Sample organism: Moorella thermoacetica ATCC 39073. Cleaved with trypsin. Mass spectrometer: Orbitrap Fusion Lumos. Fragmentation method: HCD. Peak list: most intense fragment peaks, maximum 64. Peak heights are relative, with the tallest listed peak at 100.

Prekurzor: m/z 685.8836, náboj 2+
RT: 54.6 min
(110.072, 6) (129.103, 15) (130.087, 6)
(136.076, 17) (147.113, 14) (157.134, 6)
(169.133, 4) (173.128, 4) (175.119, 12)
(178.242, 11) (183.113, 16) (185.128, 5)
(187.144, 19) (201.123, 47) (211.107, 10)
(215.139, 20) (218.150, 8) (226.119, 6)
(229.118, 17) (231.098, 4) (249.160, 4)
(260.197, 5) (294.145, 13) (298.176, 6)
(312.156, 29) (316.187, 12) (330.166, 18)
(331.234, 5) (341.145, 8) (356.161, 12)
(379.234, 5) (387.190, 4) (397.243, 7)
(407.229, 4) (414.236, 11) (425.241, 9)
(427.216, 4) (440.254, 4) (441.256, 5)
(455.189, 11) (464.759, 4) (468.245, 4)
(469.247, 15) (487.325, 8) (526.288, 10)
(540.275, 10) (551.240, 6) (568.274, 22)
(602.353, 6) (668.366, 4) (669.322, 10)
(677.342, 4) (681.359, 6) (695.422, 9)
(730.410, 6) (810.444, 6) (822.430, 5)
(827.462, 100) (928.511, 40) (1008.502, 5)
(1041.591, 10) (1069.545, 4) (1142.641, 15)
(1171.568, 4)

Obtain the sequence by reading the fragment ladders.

For the precursor at m/z 685.8836 in charge state 2+, the neutral mass is 1369.753 Da.

y series (read from the C-terminus; start 19.018, water plus a proton):
y1 147.113: +128.095 = K
y2 260.197: +113.084 = L/I
y4 487.325: +227.128 = a gap that fits A + R, or L/I + N, or Q + V (order open)
y5 602.353: +115.028 = D
y6 730.410: +128.057 = Q
y7 827.462: +97.052 = P
y8 928.511: +101.049 = T
y9 1041.591: +113.080 = L/I
y10 1142.641: +101.050 = T
Remainder from the last y ion to MH+: 228.12 = a gap that fits D + L/I, or E + V (order open)

The b series goes from the N-terminus, and its starting value is a proton (1.007):
b2 229.118: +228.111 = a gap that fits D + L/I, or E + V, or M + P (order open)
b3 330.166: +101.048 = T

What the steps support is [228.111]TLTPQD[227.128]LK; they leave the rest open. Each L may be isoleucine.

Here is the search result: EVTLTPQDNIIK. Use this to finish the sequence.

The gap of 228.111 is EV, calculated 228.111.
The gap of 227.128 is NI, calculated 227.127.
Calculated mass 1369.745 Da; observed 1369.753 Da.

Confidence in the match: 0.99
Peaks accounted for: 129.103 = y1-H2O, 130.087 = y1-NH3, 147.113 = y1, 187.144 = int(TL-CO), 201.123 = a2, 211.107 = b2-H2O, 215.139 = int(TL), 226.119 = int(PQ), 229.118 = b2, 260.197 = y2, 298.176 = int(TLT-H2O), 312.156 = b3-H2O, 316.187 = int(TLT), 330.166 = b3, 341.145 = int(PQD), 414.236 = y7 2+, 425.241 = b4-H2O, 440.254 = int(LTPQ), 455.189 = int(PQDN), 464.759 = y8 2+, 487.325 = y4, 526.288 = b5-H2O, 568.274 = int(PQDNI), 602.353 = y5, 681.359 = int(PQDNII), 730.410 = y6, 827.462 = y7, 928.511 = y8, 1041.591 = y9, 1142.641 = y10